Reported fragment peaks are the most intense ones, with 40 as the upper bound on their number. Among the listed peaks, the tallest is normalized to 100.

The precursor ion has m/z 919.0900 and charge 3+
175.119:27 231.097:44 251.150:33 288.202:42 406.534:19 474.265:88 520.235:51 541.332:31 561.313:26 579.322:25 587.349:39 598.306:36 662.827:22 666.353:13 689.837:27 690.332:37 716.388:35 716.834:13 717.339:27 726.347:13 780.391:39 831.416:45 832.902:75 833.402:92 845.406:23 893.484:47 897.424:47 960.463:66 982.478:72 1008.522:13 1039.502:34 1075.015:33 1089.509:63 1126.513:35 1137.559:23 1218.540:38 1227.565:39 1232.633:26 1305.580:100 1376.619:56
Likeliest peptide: HLQSISNLN(deam)ENQASEEEDELGELR
Match probability: 95%
Could also be: n/a
Modifications: deamidation on N9
Calculated monoisotopic mass: 2754.2580 Da
Bonds covered: 18 of 23
Protein: Protein phosphatase 1 regulatory subunit 1B (PPP1R1B, Q9UD71)
Protein's organism: Homo sapiens
Order not shown by the fragments: H1-L2, Q3-I5, N11-Q12, G21-E22
What each peak is:
175.119 27 y1
231.097 44 unknown
251.150 33 b2
288.202 42 y2
406.534 19 unknown
474.265 88 y4
520.235 51 unknown
541.332 31 unknown
561.313 26 b5-H2O
579.322 25 b5
587.349 39 y5
598.306 36 unknown
662.827 22 unknown
666.353 13 b6
689.837 27 unknown
690.332 37 b12++
716.388 35 y6
716.834 13 b13-H2O++
717.339 27 b13-NH3++
726.347 13 unknown
780.391 39 b7
831.416 45 y7
832.902 75 unknown
833.402 92 unknown
845.406 23 unknown
893.484 47 b8
897.424 47 unknown
960.463 66 y8
982.478 72 unknown
1008.522 13 b9
1039.502 34 unknown
1075.015 33 unknown
1089.509 63 y9
1126.513 35 unknown
1137.559 23 b10
1218.540 38 y10
1227.565 39 unknown
1232.633 26 unknown
1305.580 100 y11
1376.619 56 y12

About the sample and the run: The sample was obtained from Homo sapiens. Fragmentation used: HCD.